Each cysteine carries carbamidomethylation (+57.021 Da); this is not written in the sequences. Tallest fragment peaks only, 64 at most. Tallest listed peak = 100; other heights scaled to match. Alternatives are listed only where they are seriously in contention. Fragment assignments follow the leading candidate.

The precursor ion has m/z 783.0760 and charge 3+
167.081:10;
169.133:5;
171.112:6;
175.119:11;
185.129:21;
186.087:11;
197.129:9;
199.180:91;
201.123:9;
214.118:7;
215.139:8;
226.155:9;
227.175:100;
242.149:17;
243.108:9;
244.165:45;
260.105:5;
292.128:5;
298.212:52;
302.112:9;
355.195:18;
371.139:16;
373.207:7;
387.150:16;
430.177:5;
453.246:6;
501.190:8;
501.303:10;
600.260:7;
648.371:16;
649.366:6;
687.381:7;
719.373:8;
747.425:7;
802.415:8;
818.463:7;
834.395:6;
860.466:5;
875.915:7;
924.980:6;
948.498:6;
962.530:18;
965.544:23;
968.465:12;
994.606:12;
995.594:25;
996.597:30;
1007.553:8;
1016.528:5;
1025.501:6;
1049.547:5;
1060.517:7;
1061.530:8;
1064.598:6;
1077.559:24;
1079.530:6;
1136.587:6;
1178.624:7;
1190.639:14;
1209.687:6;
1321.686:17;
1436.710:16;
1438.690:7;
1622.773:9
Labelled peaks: 227.18: b2; 199.18: a2; 298.21: b3; 244.17: y2; 1077.56: y9; 185.13: LA internal; 355.20: y3-H2O; 962.53: y8; 1321.69: y11; 242.15: y4-H2O++; 1436.71: y12; 648.37: y5; 1190.64: y10; 968.47: y17++; 186.09: GQ internal; 501.30: y4; 243.11: GQG internal; 302.11: WD internal; 1622.77: y13; 226.16: y2-H2O; 373.21: y3; 1060.52: y19++; 171.11: LG internal
Potential peptides:
#1 LLALGQGAWDMIDSQVFKEPK selected as M+1 90%
Mods: none
Molecular formula: C107H168N26O31S
Share of listed intensity explained: 60%
Bond coverage: 13 of 20

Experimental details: Sample organism: Homo sapiens. Sample details: material: cell line; strain: JHOS2. Digestion was done with trypsin. The spectra were recorded with HCD fragmentation.